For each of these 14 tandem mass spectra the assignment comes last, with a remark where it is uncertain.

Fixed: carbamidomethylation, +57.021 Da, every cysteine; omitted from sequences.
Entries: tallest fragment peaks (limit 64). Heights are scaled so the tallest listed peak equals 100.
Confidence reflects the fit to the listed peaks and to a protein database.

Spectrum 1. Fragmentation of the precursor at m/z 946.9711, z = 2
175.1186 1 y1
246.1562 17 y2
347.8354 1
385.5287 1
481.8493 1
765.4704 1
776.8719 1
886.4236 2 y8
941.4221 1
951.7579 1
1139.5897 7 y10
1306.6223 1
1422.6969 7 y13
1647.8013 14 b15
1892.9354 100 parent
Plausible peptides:
* VIEEGPEPRPELEGDAR: very likely, 90%
Formula: C80H129N23O30
Matched intensity: 94%
Backbone bonds with an ion: 5 of 16
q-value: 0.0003
From protein: RNA helicase aquarius (LOC113498637, A0A7E5W2M8)
Stretches of unproven order: V1-E4, G5-E7, P8-R9, P10-D15

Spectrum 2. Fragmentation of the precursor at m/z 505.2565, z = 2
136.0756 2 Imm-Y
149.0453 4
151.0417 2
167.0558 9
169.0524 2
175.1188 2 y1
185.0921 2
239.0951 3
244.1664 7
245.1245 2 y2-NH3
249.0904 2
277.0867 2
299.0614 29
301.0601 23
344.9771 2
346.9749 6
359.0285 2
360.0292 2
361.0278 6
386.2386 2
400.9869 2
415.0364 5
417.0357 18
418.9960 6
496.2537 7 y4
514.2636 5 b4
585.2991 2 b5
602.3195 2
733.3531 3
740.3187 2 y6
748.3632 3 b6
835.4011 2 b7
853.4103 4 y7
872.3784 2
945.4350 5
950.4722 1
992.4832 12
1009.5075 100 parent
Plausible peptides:
* RLEDAYSR: very likely, 90%
Formula: C42H68N14O15
Matched intensity: 44%
Backbone bonds with an ion: 6 of 7
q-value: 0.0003
Stretches of unproven order: E3-D4

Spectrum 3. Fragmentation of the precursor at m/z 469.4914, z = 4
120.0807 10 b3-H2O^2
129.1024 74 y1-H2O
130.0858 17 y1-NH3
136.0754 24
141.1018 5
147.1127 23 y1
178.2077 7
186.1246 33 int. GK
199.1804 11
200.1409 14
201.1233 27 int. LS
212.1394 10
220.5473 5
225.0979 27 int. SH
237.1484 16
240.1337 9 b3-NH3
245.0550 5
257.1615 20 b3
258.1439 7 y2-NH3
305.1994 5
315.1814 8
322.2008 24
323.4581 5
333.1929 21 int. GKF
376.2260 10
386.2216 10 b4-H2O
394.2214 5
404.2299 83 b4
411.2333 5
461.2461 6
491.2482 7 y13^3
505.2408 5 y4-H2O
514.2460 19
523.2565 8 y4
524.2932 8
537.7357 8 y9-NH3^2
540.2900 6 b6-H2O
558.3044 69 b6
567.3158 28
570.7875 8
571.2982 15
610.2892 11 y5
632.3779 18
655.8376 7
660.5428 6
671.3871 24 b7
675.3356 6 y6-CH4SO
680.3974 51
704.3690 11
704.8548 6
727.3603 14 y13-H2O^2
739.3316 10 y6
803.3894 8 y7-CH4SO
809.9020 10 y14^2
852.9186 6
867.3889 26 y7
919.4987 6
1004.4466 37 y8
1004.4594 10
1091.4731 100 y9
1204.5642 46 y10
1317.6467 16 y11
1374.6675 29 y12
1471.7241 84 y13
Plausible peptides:
* AGKFPGLLSHQESM(+15.99)TQK: near certain, 99%
Formula: C81H131N23O26S
Matched intensity: 71%
Backbone bonds with an ion: 12 of 16
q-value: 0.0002
Stretches of unproven order: A1-K3, M14-Q16

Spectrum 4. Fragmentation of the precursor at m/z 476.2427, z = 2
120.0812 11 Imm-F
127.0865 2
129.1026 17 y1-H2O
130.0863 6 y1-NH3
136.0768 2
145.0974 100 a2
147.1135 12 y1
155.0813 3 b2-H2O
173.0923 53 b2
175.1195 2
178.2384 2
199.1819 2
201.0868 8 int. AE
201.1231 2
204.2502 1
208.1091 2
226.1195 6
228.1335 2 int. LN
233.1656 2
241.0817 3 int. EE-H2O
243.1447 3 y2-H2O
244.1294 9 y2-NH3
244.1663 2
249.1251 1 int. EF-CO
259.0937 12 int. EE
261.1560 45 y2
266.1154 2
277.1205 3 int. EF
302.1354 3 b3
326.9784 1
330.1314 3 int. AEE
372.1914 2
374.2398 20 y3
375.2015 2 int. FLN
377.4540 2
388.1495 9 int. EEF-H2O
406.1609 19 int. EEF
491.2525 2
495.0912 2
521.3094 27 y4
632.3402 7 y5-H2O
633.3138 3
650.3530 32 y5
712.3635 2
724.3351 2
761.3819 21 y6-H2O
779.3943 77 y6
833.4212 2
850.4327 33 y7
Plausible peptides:
* TAEEFLNK: near certain, 99%
Formula: C42H66N10O15
Matched intensity: 92%
Backbone bonds with an ion: 7 of 7
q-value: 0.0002
From protein: cysteine--tRNA ligase (LOC113505774, A0A7E5WVS1)
Stretches of unproven order: none

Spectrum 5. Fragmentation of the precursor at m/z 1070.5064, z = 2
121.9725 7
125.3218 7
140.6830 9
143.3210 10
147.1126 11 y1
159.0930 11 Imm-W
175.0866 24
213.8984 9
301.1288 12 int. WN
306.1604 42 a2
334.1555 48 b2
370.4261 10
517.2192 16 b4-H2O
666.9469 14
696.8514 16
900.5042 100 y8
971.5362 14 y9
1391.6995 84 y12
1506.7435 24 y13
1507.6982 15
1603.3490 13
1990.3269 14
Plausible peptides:
* FWNSVDPYCAPVTLDDIK: very likely, 90%
Formula: C98H142N22O30S
Matched intensity: 71%
Backbone bonds with an ion: 6 of 17
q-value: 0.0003
From protein: Transcriptional adapter 3-B (LOC113505629, A0A7E5WVB4)
Stretches of unproven order: F1-W2, N3-V5, P7-C9, P11-I17

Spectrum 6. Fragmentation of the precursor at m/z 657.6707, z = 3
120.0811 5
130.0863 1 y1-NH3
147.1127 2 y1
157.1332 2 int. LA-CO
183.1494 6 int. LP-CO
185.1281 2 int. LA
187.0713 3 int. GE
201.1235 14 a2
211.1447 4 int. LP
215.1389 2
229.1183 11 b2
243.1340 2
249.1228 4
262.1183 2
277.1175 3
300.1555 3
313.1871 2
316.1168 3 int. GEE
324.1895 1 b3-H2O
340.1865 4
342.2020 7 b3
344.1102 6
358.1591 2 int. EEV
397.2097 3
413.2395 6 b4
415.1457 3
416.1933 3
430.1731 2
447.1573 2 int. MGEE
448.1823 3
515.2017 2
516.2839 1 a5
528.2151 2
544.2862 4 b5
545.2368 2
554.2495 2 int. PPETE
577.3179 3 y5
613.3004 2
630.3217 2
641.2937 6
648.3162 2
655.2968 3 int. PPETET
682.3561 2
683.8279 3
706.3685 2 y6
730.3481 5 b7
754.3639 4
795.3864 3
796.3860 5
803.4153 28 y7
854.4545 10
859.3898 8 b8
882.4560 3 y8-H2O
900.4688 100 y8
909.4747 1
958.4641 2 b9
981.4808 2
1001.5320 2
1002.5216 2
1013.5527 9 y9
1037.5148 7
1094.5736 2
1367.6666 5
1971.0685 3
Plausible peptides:
* DLLAMGEEVLPPETETVK: near certain, 99%
Formula: C86H143N19O31S
Matched intensity: 67%
Backbone bonds with an ion: 12 of 17
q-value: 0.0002
From protein: DNA repair protein complementing XP-C cells homolog (LOC113508369, A0A7E5X1V4)
Stretches of unproven order: D1-L2, G6-E7, T14-V17

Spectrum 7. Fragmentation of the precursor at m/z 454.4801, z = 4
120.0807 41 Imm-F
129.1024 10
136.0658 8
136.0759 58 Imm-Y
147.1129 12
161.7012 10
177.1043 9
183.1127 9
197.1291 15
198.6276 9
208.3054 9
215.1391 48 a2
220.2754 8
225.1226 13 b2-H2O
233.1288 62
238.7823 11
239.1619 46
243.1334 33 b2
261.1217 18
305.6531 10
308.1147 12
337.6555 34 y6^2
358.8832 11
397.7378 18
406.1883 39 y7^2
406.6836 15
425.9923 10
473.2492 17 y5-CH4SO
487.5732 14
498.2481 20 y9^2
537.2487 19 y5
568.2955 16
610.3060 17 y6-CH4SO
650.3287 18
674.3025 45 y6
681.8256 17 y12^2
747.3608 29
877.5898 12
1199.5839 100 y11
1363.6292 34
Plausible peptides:
* ELLPYGFAIHHAGM(+15.99)SR: very likely, 90%
Formula: C82H123N23O22S
Matched intensity: 53%
Backbone bonds with an ion: 7 of 15
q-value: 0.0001
Stretches of unproven order: E1-L2, L3-P4, G6-F7, A8-I9, A12-R16

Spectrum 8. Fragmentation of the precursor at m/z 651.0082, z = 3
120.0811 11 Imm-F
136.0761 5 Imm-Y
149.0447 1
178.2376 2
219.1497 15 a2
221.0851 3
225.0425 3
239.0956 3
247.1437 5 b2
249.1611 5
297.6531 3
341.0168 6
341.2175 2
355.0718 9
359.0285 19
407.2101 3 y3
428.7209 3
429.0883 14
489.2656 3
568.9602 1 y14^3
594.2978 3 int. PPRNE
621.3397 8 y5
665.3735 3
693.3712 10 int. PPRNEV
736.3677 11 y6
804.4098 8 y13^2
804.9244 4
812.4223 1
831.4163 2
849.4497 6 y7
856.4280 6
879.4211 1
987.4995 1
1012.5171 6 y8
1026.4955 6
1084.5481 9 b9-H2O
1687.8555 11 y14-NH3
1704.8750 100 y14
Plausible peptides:
* FVPPRNEVYLDTLTMR: very likely, 90%
Formula: C88H139N23O25S
Matched intensity: 68%
Backbone bonds with an ion: 7 of 15
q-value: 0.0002
From protein: T-cell immunomodulatory protein (LOC113504624, A0A7E5WQ04)
Stretches of unproven order: F1-V2, P4-V8, T12-L13, T14-R16

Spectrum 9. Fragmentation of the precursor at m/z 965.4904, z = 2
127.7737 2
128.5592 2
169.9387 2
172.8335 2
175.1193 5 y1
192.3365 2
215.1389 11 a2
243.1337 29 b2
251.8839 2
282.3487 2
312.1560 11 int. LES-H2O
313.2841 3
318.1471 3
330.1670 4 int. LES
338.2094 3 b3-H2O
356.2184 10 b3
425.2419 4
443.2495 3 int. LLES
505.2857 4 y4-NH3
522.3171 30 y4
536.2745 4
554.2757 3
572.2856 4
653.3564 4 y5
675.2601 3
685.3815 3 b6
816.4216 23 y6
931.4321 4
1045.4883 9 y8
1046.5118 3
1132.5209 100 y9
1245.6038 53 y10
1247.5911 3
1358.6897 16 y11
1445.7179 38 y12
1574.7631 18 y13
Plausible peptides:
* ELLESLISNDYMPLHR: near certain, 99%
Formula: C85H136N22O27S
Matched intensity: 89%
Backbone bonds with an ion: 11 of 15
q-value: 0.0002
From protein: CCR4-NOT transcription complex subunit 11 (LOC113502199, A0A7E5WFH6)
Stretches of unproven order: E1-L2, N9-D10, P13-H15

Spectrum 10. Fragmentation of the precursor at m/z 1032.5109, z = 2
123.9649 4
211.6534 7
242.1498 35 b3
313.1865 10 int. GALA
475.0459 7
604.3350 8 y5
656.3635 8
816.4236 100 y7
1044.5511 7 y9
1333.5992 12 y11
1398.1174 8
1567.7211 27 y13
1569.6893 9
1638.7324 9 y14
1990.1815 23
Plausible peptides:
* IGALAASFCELDPDSQLTR: very likely, 90%
Formula: C88H142N24O31S
Matched intensity: 76%
Backbone bonds with an ion: 7 of 18
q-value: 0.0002
From protein: Coiled-coil domain-containing protein AGAP005037 isoform X1 (LOC113504335, A0A7E5WNY7)
Stretches of unproven order: I1-A3, L4-A5, S7-F8, C9-E10, L11-D12, P13-D14, S15-R19

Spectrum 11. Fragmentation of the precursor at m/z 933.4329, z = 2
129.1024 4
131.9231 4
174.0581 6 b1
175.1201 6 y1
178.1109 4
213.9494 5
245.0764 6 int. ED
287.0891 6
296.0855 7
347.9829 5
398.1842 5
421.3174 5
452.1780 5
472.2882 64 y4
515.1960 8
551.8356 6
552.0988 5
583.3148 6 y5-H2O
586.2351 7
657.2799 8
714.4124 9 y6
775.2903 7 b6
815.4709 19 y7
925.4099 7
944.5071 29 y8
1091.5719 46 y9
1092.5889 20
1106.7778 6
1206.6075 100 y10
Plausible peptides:
* (+42.01)-MEDNKDFETLEPSLR: near certain, 99%
Formula: C79H124N20O30S
Matched intensity: 72%
Backbone bonds with an ion: 8 of 14
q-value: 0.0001
From protein: ATPase ASNA1 homolog (LOC113504073, A0A7E5WNR1)
Stretches of unproven order: E2-K5, L10-E11, P12-L14

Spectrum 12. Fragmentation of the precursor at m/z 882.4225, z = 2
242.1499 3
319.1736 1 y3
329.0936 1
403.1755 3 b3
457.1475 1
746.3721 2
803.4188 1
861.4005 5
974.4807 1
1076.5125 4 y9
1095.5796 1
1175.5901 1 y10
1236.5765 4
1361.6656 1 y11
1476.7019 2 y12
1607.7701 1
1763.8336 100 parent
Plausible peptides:
* MRDWVCLIQNESGR: very likely, 90%
Formula: C73H118N24O23S2
Matched intensity: 84%
Backbone bonds with an ion: 5 of 13
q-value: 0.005
From protein: Lysozyme (P50718)
Stretches of unproven order: M1-R2, C6-E11, S12-R14

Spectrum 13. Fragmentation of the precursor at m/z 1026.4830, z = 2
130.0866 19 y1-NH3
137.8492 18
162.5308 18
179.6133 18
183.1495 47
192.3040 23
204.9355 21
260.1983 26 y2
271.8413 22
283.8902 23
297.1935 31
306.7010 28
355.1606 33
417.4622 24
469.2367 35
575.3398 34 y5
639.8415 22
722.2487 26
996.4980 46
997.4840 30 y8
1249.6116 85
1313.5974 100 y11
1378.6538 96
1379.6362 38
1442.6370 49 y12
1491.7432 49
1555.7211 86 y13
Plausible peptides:
* GDGGPILESNDM(+15.99)FQLSDIK: very likely, 90%
Formula: C87H138N22O33S
Matched intensity: 33%
Backbone bonds with an ion: 6 of 18
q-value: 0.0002
From protein: Putative rRNA methyltransferase (LOC113506023, A0A7E5WV27)
Stretches of unproven order: G1-I6, S9-D11, M12-Q14, L15-D17, I18-K19

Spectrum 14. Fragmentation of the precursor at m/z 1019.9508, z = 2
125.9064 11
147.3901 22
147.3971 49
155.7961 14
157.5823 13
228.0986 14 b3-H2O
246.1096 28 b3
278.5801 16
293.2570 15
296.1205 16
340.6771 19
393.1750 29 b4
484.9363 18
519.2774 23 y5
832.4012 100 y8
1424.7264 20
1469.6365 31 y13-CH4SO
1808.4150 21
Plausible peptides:
* TGSFIYEDFM(+15.99)PTDGTDVK: toss-up, 60%

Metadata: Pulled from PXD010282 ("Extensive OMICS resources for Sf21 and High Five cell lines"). Species listed for the study: Spodoptera frugiperda and Trichoplusia ni. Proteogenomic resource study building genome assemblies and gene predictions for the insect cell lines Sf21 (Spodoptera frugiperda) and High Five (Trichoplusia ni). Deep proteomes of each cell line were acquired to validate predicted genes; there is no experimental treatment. Proteins were cut into peptides with trypsin. Note that fragments of known charge are reported as if singly charged.